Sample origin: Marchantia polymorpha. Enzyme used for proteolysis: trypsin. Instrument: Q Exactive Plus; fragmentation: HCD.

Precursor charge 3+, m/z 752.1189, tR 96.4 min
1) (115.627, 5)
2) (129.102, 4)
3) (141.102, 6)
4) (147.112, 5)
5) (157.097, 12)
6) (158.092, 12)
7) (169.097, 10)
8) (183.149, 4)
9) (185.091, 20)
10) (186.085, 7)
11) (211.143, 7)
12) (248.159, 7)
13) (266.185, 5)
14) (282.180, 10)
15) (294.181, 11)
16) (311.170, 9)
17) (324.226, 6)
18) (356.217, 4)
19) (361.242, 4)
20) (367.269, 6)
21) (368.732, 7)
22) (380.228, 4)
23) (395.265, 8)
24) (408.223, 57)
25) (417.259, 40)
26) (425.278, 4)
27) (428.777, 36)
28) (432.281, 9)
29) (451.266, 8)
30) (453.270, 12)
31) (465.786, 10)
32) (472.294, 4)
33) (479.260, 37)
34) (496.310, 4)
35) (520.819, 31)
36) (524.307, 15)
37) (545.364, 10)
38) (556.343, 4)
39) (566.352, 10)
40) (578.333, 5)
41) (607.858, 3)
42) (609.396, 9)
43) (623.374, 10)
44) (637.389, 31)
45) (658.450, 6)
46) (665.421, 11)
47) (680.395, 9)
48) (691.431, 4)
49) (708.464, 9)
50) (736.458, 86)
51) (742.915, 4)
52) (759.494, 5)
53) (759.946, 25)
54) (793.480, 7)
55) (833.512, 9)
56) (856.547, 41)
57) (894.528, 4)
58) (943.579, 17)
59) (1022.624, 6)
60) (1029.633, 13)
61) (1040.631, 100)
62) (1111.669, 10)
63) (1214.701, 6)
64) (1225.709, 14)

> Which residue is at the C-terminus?
The residue is lysine (K).

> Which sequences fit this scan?
APLIEIVPPVNAPSPTILALTK
Reliability: near certain, 98%

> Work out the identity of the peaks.
1040.63 y10+, 736.46 b7+, 408.22 internal-PPVN, 856.55 y8+, 479.26 internal-PPVNA, 428.78 y8++, 520.82 y10++, 637.39 b6+, 759.95 y15++, 185.09 internal-PS, 943.58 y9+, 524.31 b5+, 1225.71 y12+, 1029.63 b10+, 158.09 internal-NA-CO, 157.10 internal-PS-CO, 453.27 internal-PLIE, 294.18 internal-VPP, 665.42 internal-PLIEIV, 282.18 b3+, 566.35 internal-PLIEI, 169.10 b2+, 545.36 y5+, 1111.67 y11+, 708.46 a7+, 311.17 internal-PVN, 833.51 b8+, 432.28 y4+, 609.40 a6+, 395.27 b4+, 211.14 internal-PL, 248.16 y2+, 186.09 internal-NA, 324.23 internal-PLI, 367.27 a4+, 141.10 a2+, 1214.70 b12+, 1022.62 y10-H2O+, 658.45 y6+, 147.11 y1+, 759.49 y7+, 556.34 y11++, 496.31 a5+, 129.10 y1-H2O+, 361.24 y3+, 356.22 internal-LIE, 472.29 y9++, 183.15 internal-PL-CO

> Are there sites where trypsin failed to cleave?
Zero.